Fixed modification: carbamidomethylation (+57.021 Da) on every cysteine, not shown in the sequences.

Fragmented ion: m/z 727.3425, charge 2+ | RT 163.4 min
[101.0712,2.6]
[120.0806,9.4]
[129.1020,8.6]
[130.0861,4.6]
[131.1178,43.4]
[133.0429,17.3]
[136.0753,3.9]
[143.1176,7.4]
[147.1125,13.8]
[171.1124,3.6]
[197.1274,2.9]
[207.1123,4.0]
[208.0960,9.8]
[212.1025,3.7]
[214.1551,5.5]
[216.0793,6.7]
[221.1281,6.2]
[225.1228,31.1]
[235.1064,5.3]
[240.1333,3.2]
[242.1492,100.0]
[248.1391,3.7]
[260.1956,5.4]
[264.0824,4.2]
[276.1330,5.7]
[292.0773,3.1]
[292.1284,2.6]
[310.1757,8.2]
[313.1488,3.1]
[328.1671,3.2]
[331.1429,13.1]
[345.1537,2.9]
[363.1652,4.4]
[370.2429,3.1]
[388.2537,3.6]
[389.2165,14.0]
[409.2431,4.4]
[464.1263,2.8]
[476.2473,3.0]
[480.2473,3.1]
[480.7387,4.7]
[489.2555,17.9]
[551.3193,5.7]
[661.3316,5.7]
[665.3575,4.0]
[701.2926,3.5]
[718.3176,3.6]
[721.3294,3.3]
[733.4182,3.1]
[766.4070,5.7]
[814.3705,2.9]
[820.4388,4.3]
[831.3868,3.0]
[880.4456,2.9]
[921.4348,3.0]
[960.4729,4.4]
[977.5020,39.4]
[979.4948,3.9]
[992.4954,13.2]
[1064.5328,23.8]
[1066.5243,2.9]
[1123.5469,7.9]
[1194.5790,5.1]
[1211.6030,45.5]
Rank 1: GICMGDSGGPLVYK (confidence 0.90)
Formula: C62H100N16O20S2
Calculated mass: 1452.6741 Da
Precursor mass error: -2.5 ppm
Matched intensity: 18%
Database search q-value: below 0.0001
Protein: Peptidase S1 domain-containing protein (TRIADDRAFT_63088, B3RNH0)
Precursor neutral mass: 1452.670 Da
Peak labels:
* 129.1020 = y(1)-18
* 130.0861 = y(1)-17
* 133.0429 = imm(C(cam))
* 136.0753 = imm(Y)
* 143.1176 = a(2)
* 147.1125 = y(1)
* 171.1124 = b(2)
* 310.1757 = y(2)
* 331.1429 = b(3)
* 409.2431 = y(3)
* 733.4182 = y(7)
* 992.4954 = y(10)
* 1123.5469 = y(11)
Looks chimeric with: IQFSPNTNYQIK (2+, m/z 726.88): b(2) 242.1492, y(2) 260.1956, y(3) 388.2537, b(3) 389.2165, b(4) 476.2473, y(4) 551.3193, y(5) 665.3575, y(6) 766.4070, y(7) 880.4456, y(8) 977.5020, y(9) 1064.5328, y(10) 1211.6030

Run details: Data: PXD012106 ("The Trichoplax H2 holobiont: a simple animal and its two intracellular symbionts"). The sample was taken from Trichoplax sp. H2. The sample: material: whole animals. Peptides were produced with trypsin as the protease. Acquired on Q Exactive with HCD.